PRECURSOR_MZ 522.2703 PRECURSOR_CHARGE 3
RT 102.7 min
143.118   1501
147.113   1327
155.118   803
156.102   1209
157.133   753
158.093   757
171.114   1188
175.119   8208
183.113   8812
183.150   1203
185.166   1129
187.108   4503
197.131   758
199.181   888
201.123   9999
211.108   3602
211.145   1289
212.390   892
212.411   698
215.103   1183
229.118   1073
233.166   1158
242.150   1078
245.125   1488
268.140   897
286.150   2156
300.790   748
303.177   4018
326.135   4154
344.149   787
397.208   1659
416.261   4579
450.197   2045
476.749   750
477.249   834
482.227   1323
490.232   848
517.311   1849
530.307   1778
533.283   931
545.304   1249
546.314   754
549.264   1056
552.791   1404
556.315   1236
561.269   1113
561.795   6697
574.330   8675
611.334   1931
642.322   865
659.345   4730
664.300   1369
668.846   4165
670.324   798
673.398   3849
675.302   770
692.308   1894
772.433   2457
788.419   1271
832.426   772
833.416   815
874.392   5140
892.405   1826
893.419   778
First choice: EVDVGLAADVGTLQR, carrying a sodium ion in place of a proton (+21.982 Da) at an undetermined site
Estimated confidence: 0.90
Observed mass: 1563.789 Da
Assigned peaks: 143.118 int(GL-CO); 158.093 y(1)-NH3+; 171.114 int(GL); 175.119 y(1)+; 187.108 int(VD-CO); 201.123 a(2)+; 211.108 b(2)-H2O+; 215.103 int(VD); 229.118 b(2)+; 242.150 int(LQ); 286.150 y(2)-NH3+; 303.177 y(2)+; 326.135 b(3)-H2O+; 344.149 b(3)+; 416.261 y(3)+; 476.749 y(9)++; 477.249 y(9)++ M+1; 482.227 b(5)-H2O+; 517.311 y(4)+; 533.283 y(10)++; 552.791 y(11)-H2O++; 556.315 y(5)-H2O+; 561.795 y(11)++; 574.330 y(5)+; 611.334 y(12)++; 668.846 y(13)++; 673.398 y(6)+; 874.392 b(9)-H2O+; 892.405 b(9)+

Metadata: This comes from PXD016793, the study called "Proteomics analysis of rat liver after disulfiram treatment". The biological material was derived from Rattus norvegicus. Enzymatic digestion was performed using trypsin. Acquisition details: instrument Q Exactive, fragmentation HCD.